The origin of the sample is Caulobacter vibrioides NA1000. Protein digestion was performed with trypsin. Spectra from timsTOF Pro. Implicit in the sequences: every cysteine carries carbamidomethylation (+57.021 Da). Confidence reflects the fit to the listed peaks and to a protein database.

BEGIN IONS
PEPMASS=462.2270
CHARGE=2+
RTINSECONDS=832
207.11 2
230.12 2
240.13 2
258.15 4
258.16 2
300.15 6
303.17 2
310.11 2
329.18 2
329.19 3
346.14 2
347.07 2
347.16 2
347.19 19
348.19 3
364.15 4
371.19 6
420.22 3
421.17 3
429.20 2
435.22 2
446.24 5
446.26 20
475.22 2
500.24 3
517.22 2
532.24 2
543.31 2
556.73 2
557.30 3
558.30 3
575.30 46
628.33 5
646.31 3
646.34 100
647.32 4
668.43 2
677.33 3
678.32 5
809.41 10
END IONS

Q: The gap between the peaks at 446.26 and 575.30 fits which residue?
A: The match is glutamate (E): gap 129.04, residue mass 129.04.

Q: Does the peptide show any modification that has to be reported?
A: Nope.

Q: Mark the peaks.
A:
y3+: 347.19
y4+: 446.26
y5+: 575.30
y6+: 646.34
y7+: 809.41
y2-H2O+: 258.15
y3-H2O+: 329.19
y5-H2O+: 557.30
y6-H2O+: 628.33
int. AEV: 300.15
int. EVAE: 429.20

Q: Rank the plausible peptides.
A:
* GGYAEVAEK 0.99

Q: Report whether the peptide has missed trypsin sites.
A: No site was missed.

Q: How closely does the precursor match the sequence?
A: Calculated m/z 462.2271 implies an error of -0.2 ppm.

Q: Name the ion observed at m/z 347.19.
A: At m/z 347.19 the ion is y3+, which denotes the last 3 residues (AEK), charge 1+.